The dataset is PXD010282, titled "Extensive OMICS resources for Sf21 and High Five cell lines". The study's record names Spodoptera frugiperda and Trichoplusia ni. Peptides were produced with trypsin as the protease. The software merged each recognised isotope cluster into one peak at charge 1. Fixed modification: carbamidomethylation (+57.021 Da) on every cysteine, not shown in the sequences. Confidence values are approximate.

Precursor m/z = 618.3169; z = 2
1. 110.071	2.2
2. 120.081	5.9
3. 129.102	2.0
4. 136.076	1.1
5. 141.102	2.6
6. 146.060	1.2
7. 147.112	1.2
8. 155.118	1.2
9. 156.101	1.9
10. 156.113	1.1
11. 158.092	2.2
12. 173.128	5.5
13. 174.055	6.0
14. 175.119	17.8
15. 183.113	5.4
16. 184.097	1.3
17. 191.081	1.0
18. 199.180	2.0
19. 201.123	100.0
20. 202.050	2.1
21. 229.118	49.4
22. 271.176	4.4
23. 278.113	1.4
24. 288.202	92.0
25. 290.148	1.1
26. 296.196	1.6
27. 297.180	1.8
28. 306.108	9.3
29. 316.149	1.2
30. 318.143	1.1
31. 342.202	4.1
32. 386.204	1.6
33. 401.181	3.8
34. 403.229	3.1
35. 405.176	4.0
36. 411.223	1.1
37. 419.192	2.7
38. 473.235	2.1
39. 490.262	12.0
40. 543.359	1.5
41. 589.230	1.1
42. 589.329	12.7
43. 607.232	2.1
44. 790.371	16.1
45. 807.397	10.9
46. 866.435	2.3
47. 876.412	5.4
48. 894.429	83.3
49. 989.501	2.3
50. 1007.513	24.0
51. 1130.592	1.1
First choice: DLISW(+31.99)VSDIR
Confidence in the match: very likely
Chemical formula: C54H86N14O19
Calculated monoisotopic mass: 1234.6194 Da
Mass error: -0.1 ppm
Intensity explained: 89%
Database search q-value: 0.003
Protein: Spectrin alpha chain isoform X1 (LOC118262349, A0A9R0DVP7)
Residues: 376-385
Species: Spodoptera frugiperda
Peaks accounted for: y_1-NH3 at 158.092 | y_1 at 175.119 | a_2 at 201.123 | b_2 at 229.118 | y_2-NH3 at 271.176 | int. SW(+31.99)-CO at 278.113 | y_2 at 288.202 | int. W(+31.99)V-CO at 290.148 | int. SW(+31.99) at 306.108 | int. SDI at 316.149 | int. W(+31.99)V at 318.143 | b_3 at 342.202 | y_3-NH3 at 386.204 | int. ISW(+31.99)-H2O at 401.181 | y_3 at 403.229 | int. SW(+31.99)V at 405.176 | b_4-H2O at 411.223 | int. ISW(+31.99) at 419.192 | y_4-NH3 at 473.235 | y_4 at 490.262 | y_5 at 589.329 | y_6-NH3 at 790.371 | y_6 at 807.397 | y_7-H2O at 876.412 | y_7 at 894.429 | y_8-H2O at 989.501 | y_8 at 1007.513